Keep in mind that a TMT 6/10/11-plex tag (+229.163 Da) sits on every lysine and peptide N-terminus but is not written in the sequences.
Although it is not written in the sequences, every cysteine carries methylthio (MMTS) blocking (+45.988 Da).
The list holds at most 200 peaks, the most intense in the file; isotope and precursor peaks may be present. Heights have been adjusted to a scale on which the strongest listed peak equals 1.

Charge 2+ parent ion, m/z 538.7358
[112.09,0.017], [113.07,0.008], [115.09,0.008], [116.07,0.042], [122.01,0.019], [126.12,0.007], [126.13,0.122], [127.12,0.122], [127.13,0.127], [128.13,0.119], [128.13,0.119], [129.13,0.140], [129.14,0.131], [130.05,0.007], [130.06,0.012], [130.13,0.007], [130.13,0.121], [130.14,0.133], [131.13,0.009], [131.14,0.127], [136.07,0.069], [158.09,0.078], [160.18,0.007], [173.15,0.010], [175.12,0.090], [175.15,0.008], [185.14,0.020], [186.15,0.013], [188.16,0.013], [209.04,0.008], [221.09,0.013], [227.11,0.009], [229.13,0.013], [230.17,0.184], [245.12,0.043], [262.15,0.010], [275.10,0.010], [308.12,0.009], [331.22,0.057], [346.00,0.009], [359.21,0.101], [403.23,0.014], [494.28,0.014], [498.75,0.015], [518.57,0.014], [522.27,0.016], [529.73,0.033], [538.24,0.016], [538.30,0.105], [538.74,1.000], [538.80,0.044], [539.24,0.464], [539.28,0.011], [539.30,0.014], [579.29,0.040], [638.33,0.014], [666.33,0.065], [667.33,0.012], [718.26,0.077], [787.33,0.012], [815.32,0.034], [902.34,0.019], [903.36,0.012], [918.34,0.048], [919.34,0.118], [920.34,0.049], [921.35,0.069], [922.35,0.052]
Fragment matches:
175.12	y1 +R
262.15	y2 +S
718.26	y6
359.21	b1 +E
522.27	b2 +Y
579.29	b3 +G
666.33	b4 +S
815.32	b5 +C
902.34	b6 +S
158.09	y1-NH3
245.12	y2-NH3
331.22	a1
494.28	a2
638.33	a4
787.33	a5
529.73	precursor-H2O++
538.74	precursor++
221.09	int. YG
308.12	int. YGS
112.09	R-NH3 immonium
136.07	Y immonium
230.17	cleaved tag
126.12	tag reporter
126.13	tag reporter
127.12	tag reporter
127.13	tag reporter
128.13	tag reporter
128.13	tag reporter
129.13	tag reporter
129.14	tag reporter
130.13	tag reporter
130.13	tag reporter
130.14	tag reporter
131.13	tag reporter
131.14	tag reporter
539.24	precursor++ isotope
667.33	b4 isotope
Match: EYGSCSR, 0.99
Calculated mass: 1075.4630 Da | Share of listed intensity explained: 82% | Bonds covered: 6 of 6 | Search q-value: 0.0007

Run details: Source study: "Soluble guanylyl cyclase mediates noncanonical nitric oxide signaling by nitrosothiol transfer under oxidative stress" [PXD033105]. The study's record names Mus musculus and Rattus norvegicus. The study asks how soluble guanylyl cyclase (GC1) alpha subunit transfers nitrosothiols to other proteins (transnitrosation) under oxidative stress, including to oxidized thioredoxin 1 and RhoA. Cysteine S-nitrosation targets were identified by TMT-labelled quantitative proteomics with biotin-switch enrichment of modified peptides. Proteins were digested with trypsin. Acquisition instrument: Q Exactive HF.